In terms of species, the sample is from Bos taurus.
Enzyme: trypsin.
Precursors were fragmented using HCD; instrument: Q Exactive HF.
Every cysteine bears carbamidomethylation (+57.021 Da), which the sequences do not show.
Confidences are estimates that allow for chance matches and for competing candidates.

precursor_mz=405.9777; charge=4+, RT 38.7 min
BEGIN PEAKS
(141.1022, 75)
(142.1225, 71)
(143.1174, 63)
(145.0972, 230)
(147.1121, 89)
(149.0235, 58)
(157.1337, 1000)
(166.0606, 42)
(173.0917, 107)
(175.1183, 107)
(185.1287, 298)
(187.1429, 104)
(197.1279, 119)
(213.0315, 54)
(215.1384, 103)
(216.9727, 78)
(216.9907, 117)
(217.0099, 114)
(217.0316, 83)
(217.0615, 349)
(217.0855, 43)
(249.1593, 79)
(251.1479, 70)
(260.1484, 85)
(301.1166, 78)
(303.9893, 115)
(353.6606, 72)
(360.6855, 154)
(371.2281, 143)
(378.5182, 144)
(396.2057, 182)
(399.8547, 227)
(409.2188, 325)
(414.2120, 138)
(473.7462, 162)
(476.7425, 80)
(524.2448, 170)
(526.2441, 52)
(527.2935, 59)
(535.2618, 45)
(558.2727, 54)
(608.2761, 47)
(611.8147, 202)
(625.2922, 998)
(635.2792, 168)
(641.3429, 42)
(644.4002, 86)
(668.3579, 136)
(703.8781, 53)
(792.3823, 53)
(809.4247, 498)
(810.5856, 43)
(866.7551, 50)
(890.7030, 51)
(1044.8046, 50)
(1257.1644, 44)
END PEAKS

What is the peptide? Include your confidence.
ITAIYIHPATHQQK
ID confidence: 0.99

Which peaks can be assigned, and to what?
147.11 y_1+ | 187.14 a_2+ | 197.13 b_2-H2O+ | 215.14 b_2+ | 396.21 y_7-H2O++ | 414.21 YIH internal | 473.75 y_8++ | 527.29 IYIH internal | 535.26 PATHQ internal | 611.81 y_10++ | 641.34 y_5+ | 668.36 y_11++ | 703.88 y_12++ | 809.42 y_7+